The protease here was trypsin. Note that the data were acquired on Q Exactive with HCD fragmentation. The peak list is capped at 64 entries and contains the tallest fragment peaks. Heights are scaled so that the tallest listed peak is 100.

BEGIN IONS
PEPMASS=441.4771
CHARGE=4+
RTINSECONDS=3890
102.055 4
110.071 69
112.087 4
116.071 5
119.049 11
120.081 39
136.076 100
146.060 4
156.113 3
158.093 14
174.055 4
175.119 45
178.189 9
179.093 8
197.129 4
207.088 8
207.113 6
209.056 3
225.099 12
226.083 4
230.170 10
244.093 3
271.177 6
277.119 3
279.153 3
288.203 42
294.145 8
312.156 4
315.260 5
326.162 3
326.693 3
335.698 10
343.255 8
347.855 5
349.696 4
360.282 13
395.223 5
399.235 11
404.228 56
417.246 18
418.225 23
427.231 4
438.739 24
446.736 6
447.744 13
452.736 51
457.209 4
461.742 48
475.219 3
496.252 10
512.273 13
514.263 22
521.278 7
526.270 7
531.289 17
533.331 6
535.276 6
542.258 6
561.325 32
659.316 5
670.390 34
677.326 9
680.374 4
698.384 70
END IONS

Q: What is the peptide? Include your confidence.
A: [TMT6plex]-IW[Dioxidation]HHSFYNELR 0.90

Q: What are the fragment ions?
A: Imm-E = 102.055 | Imm-H = 110.071 | Imm-R-NH3 = 112.087 | Imm-F = 120.081 | Imm-Y = 136.076 | y1-NH3 = 158.093 | y1 = 175.119 | internal HS-H2O = 207.088 | internal HS = 225.099 | internal NE-H2O = 226.083 | tag ion = 230.170 | internal NE = 244.093 | y2-NH3 = 271.177 | b4³⁺ = 279.153 | y2 = 288.203 | a1 = 315.260 | b1 = 343.255 | b3²⁺ = 349.696 | y3-H2O = 399.235 | y3 = 417.246 | b4²⁺ = 418.225 | b5-H2O²⁺ = 452.736 | b5²⁺ = 461.742 | y4-NH3 = 514.263 | b6-H2O²⁺ = 526.270 | y4 = 531.289 | a2 = 533.331 | b6²⁺ = 535.276 | b2 = 561.325 | a3 = 670.390 | y5-NH3 = 677.326 | b3-H2O = 680.374 | b3 = 698.384

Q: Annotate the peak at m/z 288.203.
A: The peak at m/z 288.203 is the ion y2, which here means the last 2 residues (LR), charge 1+.